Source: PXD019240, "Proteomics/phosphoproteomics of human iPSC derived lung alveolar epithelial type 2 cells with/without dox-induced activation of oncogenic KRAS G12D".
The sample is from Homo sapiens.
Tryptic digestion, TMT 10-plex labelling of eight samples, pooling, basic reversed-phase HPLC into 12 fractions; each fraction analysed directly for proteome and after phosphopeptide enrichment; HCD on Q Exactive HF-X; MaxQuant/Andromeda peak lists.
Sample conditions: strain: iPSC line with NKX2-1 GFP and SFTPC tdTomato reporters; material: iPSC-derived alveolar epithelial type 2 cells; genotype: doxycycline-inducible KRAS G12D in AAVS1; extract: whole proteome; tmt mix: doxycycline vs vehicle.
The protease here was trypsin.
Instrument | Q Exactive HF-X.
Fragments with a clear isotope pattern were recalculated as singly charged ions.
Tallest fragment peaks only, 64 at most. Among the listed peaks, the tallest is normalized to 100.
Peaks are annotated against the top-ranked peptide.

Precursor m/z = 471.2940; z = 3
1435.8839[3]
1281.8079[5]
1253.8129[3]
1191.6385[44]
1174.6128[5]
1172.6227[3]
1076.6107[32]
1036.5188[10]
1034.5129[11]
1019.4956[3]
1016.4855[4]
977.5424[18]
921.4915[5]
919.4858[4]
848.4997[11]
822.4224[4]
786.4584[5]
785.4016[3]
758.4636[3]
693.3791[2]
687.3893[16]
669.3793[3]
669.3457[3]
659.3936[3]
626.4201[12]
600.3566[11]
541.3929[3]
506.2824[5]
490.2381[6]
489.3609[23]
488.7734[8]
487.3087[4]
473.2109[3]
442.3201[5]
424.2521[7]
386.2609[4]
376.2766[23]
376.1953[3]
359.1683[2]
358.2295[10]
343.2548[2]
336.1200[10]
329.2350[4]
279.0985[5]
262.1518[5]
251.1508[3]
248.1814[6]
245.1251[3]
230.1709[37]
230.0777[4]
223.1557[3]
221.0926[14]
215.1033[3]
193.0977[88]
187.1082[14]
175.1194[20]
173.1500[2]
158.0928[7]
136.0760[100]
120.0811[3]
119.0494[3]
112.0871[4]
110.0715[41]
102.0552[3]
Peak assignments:
102.0552,immonium E
110.0715,immonium H
230.1709,cleaved tag
358.2295,b1
376.2766,y1
489.3609,y2
600.3566,b3
626.4201,y3
659.3936,a4
669.3793,b4-H2O
687.3893,b4
758.4636,a5
786.4584,b5
Interpretation: (+229.16)-QLESVHLK(+229.16)
Probability: 99%
Modifications: a TMT 6/10/11-plex tag on the N-terminus and a TMT 6/10/11-plex tag on K8 | Molecular formula: C58[13C]8H112N14[15N]2O17 | Calculated monoisotopic mass: 1410.8600 Da | Backbone bonds with an ion: 6 of 7 | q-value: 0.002 | Source protein: Suppressor of fused homolog (SUFU, Q9UMX1) | Protein positions: 365-372 | Organism: Homo sapiens | Stretches of unproven order: L2-E3